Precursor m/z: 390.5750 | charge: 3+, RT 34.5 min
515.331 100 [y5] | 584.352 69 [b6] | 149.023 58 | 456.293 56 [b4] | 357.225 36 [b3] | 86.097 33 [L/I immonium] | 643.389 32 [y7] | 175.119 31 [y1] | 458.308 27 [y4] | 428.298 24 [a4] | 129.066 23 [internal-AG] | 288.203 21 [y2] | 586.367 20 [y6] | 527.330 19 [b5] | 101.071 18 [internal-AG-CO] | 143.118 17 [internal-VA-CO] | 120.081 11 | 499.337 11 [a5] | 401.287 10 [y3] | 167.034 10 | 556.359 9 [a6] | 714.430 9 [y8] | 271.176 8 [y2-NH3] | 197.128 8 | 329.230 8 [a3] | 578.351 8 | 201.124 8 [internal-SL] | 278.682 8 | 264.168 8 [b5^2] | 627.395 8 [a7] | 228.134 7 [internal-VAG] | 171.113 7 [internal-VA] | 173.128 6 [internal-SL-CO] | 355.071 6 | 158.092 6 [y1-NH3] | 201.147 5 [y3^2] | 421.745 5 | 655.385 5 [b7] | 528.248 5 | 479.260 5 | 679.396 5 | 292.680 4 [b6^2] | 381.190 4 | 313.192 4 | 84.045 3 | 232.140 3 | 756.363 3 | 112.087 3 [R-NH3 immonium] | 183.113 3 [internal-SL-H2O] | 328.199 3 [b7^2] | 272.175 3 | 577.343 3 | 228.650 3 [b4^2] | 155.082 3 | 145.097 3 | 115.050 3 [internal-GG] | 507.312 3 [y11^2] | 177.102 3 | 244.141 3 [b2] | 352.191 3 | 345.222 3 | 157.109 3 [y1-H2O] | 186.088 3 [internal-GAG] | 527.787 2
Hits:
  RSLVAGAGGLLR, very high
Mods: none; Cleavages seen: 11 of 11; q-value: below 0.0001; From protein: Enoyl-CoA hydratase (FRAAL3799, Q0RJ70); Position in protein: 131-142; Precursor neutral mass: 1168.703 Da

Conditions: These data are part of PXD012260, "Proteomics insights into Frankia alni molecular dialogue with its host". The sample comes from Frankia alni ACN14a. Sample conditions: strain: ACN14a. Digestion was done with trypsin. The instrument was Q Exactive.